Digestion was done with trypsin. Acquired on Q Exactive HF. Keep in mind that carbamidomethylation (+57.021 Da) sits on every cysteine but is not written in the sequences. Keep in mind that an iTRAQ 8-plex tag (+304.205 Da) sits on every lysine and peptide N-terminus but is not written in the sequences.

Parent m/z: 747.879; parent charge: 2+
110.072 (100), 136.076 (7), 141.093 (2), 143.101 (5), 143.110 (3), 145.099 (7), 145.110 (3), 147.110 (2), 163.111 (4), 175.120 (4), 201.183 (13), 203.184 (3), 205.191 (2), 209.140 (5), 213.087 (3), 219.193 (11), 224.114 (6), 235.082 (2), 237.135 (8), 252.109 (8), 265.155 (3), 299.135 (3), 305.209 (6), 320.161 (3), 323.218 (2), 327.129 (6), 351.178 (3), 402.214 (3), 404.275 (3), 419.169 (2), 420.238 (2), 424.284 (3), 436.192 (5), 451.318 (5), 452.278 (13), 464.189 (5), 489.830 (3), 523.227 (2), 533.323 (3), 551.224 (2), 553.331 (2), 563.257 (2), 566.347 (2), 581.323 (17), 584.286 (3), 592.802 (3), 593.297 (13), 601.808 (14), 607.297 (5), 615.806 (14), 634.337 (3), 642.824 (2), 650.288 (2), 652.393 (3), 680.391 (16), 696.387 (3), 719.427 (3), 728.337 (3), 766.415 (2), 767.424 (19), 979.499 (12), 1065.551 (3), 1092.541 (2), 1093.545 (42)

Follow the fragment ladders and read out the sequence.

Precursor at m/z 747.879 and 2+, hence neutral mass 1493.743 Da.

Take water plus a proton (19.018) as the start and read the y series from the C-terminus:
y2 265.155: +246.137 = tentatively F + V, order unknown
y3 402.214: +137.059 = H
y? 728.337: +326.123 = maybe Y + Y
Whole peptide (MH+) minus the last y ion: 766.41 = a stretch that the mass alone does not identify

b ladder (N-terminus first), start = proton (1.007):
b1 452.278: +451.271 = F with the terminal +304.21
b2 581.323: +129.045 = E
b3 680.391: +99.068 = V
b4 767.424: +87.033 = S
b6 979.499: +212.075 = tentatively D + P, order unknown
b7 1093.545: +114.046 = N
How far from the last b ion to MH+ minus water? 383.20 = a stretch that the mass alone does not identify

From these steps alone: FEVS[212.075 Da]NH[246.137 Da].

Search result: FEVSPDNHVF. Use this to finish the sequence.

Gap 212.075 -> PD (212.080)
Gap 246.137 -> VF (246.137)
The whole peptide comes to 1493.746 Da, against 1493.743 measured.

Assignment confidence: 99%
Fragment annotation: 265.155 y2, 402.214 y3, 728.337 y6, 452.278 b1, 581.323 b2, 680.391 b3, 767.424 b4, 979.499 b6, 1093.545 b7, 615.806 b8^2, 607.297 b8-NH3^2, 424.284 a1, 553.331 a2, 652.393 a3, 1065.551 a7, 209.140 internal HV-CO, 213.087 internal PD, 224.114 internal NH-CO, 237.135 internal HV, 252.109 internal NH, 327.129 internal PDN, 351.178 internal NHV, 464.189 internal PDNH, 563.257 internal PDNHV, 110.072 imm(H)